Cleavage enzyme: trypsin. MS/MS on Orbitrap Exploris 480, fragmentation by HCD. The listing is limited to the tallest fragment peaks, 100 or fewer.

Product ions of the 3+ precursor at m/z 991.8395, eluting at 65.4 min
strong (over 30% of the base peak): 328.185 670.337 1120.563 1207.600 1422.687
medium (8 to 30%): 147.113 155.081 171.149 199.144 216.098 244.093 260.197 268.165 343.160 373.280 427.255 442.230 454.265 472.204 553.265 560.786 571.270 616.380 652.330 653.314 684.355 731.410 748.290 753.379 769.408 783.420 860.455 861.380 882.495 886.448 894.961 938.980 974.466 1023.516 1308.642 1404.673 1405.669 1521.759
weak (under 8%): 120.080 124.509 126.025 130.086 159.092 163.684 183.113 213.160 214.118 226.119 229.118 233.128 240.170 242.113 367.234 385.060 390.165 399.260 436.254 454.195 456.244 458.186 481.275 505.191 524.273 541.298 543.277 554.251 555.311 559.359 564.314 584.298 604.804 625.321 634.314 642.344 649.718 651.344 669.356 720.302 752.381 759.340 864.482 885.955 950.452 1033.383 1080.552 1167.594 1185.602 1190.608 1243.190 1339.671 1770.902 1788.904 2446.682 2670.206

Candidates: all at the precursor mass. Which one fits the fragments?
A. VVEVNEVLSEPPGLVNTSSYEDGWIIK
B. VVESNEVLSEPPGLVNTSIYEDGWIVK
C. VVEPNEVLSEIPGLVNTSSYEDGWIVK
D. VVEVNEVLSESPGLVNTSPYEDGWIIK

Option D.

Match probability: 99%
What each peak is: y1-17 (130.086); y1 (147.113); int(PG) (155.081); imm(W) (159.092); a2 (171.149); b2 (199.144); int(VL) (213.160); int(VN) (214.118); int(NT) (216.098); int(VE) (229.118); int(SPG) (242.113); int(NE) (244.093); y2 (260.197); int(PGL) (268.165); b3 (328.185); int(EVN) (343.160); int(PGLV) (367.234); y3 (373.280); int(PYE) (390.165); a4 (399.260); b4 (427.255); int(VEVN) (442.230); int(NEVL) (456.244); int(EVNE) (472.204); int(PGLVN) (481.275); int(PYED) (505.191); b5-17 (524.273); b5 (541.298); y4 (559.359); y9(2+) (560.786); y5 (616.380); a6 (642.344); b6-18 (652.330); b6-17 (653.314); b6 (670.337); y6 (731.410); int(PYEDGW) (748.290); b7-17 (752.381); b7 (769.408); y7 (860.455); b8-18 (864.482); b8 (882.495); y16-18(2+) (885.955); y16-17(2+) (886.448); y16(2+) (894.961); y8 (1023.516); b10-18 (1080.552); y9 (1120.563); b11-18 (1167.594); b11 (1185.602); y10 (1207.600); y11 (1308.642); b13 (1339.671); y12-18 (1404.673); y12-17 (1405.669); y12 (1422.687); y13 (1521.759); y16-18 (1770.902); y16 (1788.904)